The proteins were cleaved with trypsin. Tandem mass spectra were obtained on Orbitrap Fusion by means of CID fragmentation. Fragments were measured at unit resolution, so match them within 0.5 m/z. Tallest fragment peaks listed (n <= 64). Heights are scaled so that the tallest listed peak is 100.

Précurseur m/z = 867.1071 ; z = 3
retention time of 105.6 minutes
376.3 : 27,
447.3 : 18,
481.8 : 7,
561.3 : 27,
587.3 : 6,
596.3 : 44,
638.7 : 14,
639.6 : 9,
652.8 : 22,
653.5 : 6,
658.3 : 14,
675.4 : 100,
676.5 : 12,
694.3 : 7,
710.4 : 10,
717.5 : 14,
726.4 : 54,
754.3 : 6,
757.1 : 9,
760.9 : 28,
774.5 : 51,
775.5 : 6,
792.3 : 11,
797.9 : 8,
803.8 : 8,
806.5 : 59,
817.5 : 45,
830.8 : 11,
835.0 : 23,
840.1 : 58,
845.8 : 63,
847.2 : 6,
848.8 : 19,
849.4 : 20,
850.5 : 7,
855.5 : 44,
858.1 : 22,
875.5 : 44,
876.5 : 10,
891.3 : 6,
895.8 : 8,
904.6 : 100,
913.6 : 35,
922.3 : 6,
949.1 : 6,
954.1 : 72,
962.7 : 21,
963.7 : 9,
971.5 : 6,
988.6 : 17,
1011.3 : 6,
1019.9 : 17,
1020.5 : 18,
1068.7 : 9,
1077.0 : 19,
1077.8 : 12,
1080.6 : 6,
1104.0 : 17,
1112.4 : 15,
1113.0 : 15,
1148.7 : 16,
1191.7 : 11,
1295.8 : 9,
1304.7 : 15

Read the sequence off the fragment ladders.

The neutral mass is 2598.299 Da for the 3+ precursor at m/z 867.1071.

Stepping through the y ions from the C-terminus, beginning from water plus a proton (19.018):
y1 376.3: +357.3 = K(+229.16)
y2 447.3: +71.0 = A
y3 561.3: +114.0 = N
y4 675.4: +114.1 = N
y5 774.5: +99.1 = V
y6 875.5: +101.0 = T
y7 988.6: +113.1 = L/I
y8 1148.7: +160.1 = C(+57.02)
y9 1295.8: +147.1 = a gap consistent with F, or M(+15.99)
Taking the last y ion from MH+ leaves 1303.5 = a gap, not read here

We read the b series from the N-terminus, starting from a proton (1.007):
b? 653.5: +652.5 = a gap, not read here
b? 710.4: +56.9 = G
b? 1191.7: +481.3 = a gap, not read here
b? 1304.7: +113.0 = L/I

Together the steps give {652.5}G{481.3}L{147.1}C[Carbamidomethyl]LTVNNAK[TMT6plex], with each open stretch written as its mass. L stands for leucine or isoleucine, which have the same mass.

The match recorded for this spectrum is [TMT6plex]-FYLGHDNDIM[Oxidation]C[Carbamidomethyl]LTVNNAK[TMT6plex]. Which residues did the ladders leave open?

The gap of 652.5 is [TMT6plex]-FYL, calculated 652.379.
The gap of 481.3 is HDND, calculated 481.156.
The gap of 147.1 is M[Oxidation], calculated 147.035.
Its calculated mass is 2598.298 Da, and the precursor gives 2598.299.

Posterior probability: 99%
Assignments: [(675.4, "y4"), (904.6, "b13-H2O 2+"), (954.1, "b14-H2O 2+"), (806.5, "b11 2+"), (726.4, "b10 2+"), (774.5, "y5"), (596.3, "b8 2+"), (875.5, "y6"), (913.6, "b13 2+"), (561.3, "y3"), (376.3, "y1"), (652.8, "b9 2+"), (1077.0, "b16 2+"), (447.3, "y2"), (1019.9, "b15 2+"), (988.6, "y7"), (1148.7, "y8"), (1304.7, "b9"), (1112.4, "b17 2+ or y17 2+"), (658.3, "y4-NH3"), (717.5, "b10-H2O 2+"), (676.5, "y4 isotope"), (1191.7, "b8"), (876.5, "y6 isotope"), (710.4, "b4"), (1295.8, "y9"), (481.8, "b6 2+"), (971.5, "y7-NH3"), (653.5, "b3"), (775.5, "y5 isotope")]